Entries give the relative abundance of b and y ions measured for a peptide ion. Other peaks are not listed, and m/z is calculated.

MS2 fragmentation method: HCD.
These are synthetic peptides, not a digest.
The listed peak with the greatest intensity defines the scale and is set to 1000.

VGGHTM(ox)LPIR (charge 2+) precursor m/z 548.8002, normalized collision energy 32
157.097,"130" <b2>
175.119,"390" <y1>
214.119,"40" <b3>
351.178,"350" <b4>
385.256,"510" <y3>
442.245,"580" <y7^2+>
452.225,"180" <b5>
461.744,"440" <b9^2+>
470.755,"320" <y8^2+>
498.340,"240" <y4>
499.266,"1000" <y9^2+>
599.261,"100" <b6>
645.375,"320" <y5>
712.345,"170" <b7>
746.423,"780" <y6>
922.482,"40" <b9>
940.503,"60" <y8>
997.525,"130" <y9>

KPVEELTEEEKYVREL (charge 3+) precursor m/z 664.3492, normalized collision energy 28
132.102,"110" <y1>
226.155,"100" <b2>
404.240,"130" <y6^2+>
417.246,"70" <y3>
468.761,"100" <y7^2+>
516.314,"130" <y4>
533.282,"70" <y8^2+>
597.804,"50" <y9^2+>
648.328,"60" <y10^2+>
679.377,"340" <y5>
696.393,"50" <b6>
704.870,"50" <y11^2+>
769.391,"100" <y12^2+>
807.472,"140" <y6>
833.912,"270" <y13^2+>
883.446,"360" <y14^2+>
926.483,"60" <b8>
931.973,"1000" <y15^2+>
936.515,"100" <y7>
1055.526,"100" <b9>
1065.557,"60" <y8>

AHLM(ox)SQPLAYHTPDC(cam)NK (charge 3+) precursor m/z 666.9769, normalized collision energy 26
147.113,"60" <y1>
209.103,"940" <b2>
261.156,"30" <y2>
322.187,"330" <b3>
342.660,"70" <b6^2+>
391.187,"110" <b7^2+>
421.186,"190" <y3>
436.190,"140" <y7^2+>
447.729,"60" <b8^2+>
469.223,"100" <b4>
483.247,"70" <b9^2+>
517.722,"120" <y8^2+>
553.240,"50" <y9^2+>
633.266,"520" <y5>
658.309,"240" <y11^2+>
683.832,"270" <b12^2+>
684.313,"400" <b6>
722.338,"40" <y12^2+>
734.314,"390" <y6>
765.854,"270" <y13^2+>
789.872,"140" <b14^2+>
839.372,"400" <y14^2+>
869.887,"50" <b15^2+>
871.373,"270" <y7>
894.450,"100" <b8>
895.914,"1000" <y15^2+>
926.909,"50" <b16^2+>
965.487,"160" <b9>
1034.436,"130" <y8>
1105.473,"170" <y9>
1128.551,"170" <b10>
1315.610,"160" <y11>
1530.701,"30" <y13>

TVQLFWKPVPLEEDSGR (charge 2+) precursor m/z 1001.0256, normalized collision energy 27
319.172,"182" <y3>
329.182,"273" <b3>
442.266,"273" <b4>
589.334,"182" <b5>
775.414,"136" <b6>
780.396,"45" <y13^2+>
836.938,"45" <y14^2+>
900.968,"91" <y15^2+>
902.421,"182" <y8>
1098.543,"1000" <y10>
1226.638,"227" <y11>
1412.717,"182" <y12>
1559.785,"91" <y13>

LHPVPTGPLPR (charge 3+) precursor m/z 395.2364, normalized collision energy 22
175.119,"40" <y1>
241.658,"920" <y4^2+>
251.150,"730" <b2>
270.169,"420" <y5^2+>
272.172,"600" <y2>
272.666,"150" <b5^2+>
323.190,"50" <b6^2+>
348.203,"30" <b3>
351.700,"40" <b7^2+>
369.219,"210" <y7^2+>
385.256,"310" <y3>
400.227,"30" <b8^2+>
447.271,"820" <b4>
482.309,"1000" <y4>
539.330,"790" <y5>
544.324,"30" <b5>
640.378,"210" <y6>
645.372,"100" <b6>
702.393,"300" <b7>
737.430,"110" <y7>

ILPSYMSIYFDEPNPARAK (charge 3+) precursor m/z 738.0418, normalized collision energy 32
147.113,"50" <y1>
218.150,"20" <y2>
227.175,"410" <b2>
271.674,"70" <y5^2+>
374.251,"40" <y3>
377.222,"440" <y7^2+>
441.743,"70" <y8^2+>
445.288,"30" <y4>
499.257,"30" <y9^2+>
542.341,"560" <y5>
572.791,"80" <y10^2+>
654.323,"170" <y11^2+>
656.384,"140" <y6>
710.865,"100" <y12^2+>
753.437,"1000" <y7>
819.901,"290" <y14^2+>
882.479,"400" <y8>
901.433,"350" <y15^2+>
944.949,"430" <y16^2+>
993.475,"980" <y17^2+>
997.506,"320" <y9>
1144.575,"280" <y10>
1307.638,"380" <y11>
1420.722,"70" <y12>
1507.754,"80" <y13>

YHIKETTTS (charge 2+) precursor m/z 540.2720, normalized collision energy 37
106.050,"110" <y1>
207.098,"200" <y2>
301.130,"1000" <b2>
414.214,"260" <b3>
458.740,"80" <y8^2+>
666.330,"70" <y6>
671.351,"60" <b5>
772.399,"70" <b6>
779.415,"80" <y7>
873.446,"50" <b7>

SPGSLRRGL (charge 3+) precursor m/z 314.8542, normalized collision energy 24
185.092,"24" <b2>
351.224,"36" <y6^2+>
379.735,"1000" <y7^2+>
428.262,"976" <y8^2+>